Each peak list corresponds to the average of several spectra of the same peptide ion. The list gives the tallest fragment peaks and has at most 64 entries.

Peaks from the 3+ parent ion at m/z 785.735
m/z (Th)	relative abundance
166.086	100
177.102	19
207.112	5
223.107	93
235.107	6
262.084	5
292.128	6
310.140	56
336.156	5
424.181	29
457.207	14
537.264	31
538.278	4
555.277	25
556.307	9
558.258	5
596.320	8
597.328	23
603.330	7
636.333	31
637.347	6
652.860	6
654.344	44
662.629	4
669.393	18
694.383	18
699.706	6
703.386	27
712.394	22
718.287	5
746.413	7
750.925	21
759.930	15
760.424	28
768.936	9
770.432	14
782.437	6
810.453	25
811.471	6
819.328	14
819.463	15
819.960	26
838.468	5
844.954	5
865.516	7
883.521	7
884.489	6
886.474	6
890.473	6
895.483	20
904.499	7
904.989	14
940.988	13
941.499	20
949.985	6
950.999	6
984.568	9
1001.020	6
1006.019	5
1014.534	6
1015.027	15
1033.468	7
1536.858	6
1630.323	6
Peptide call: ESGPALVKPTQTLTLTC[Carbamidomethyl]TFSGF, confident
Modifications: carbamidomethylation on C17; Formula: C105H167N25O34S; Monoisotopic mass: 2354.1828 Da
Peak annotations:
166.086 y1
207.112 int. FS-CO
223.107 y2
235.107 int. FS
262.084 int. TC[Carbamidomethyl]
292.128 y3-H2O
310.140 y3
336.156 int. TFS
424.181 b5-H2O
457.207 y4
537.264 b6-H2O
555.277 b6
558.258 y5
596.320 b12-H2O++
636.333 b7-H2O
637.347 b7-H2O iso1
652.860 b13-H2O++
654.344 b7
703.386 b14-H2O++
712.394 b14++
718.287 y6
759.930 b15-H2O++
760.424 b15-NH3++
768.936 b15++
782.437 b8
810.453 b16-H2O++
819.328 y7
819.463 b16++
819.960 b16++ iso1
890.473 b17-H2O++
940.988 b18-H2O++
941.499 b18-H2O++ iso1
949.985 b18++
1014.534 b19-H2O++
1015.027 b19-NH3++
1033.468 y9
1536.858 b15

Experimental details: Frag. method: HCD.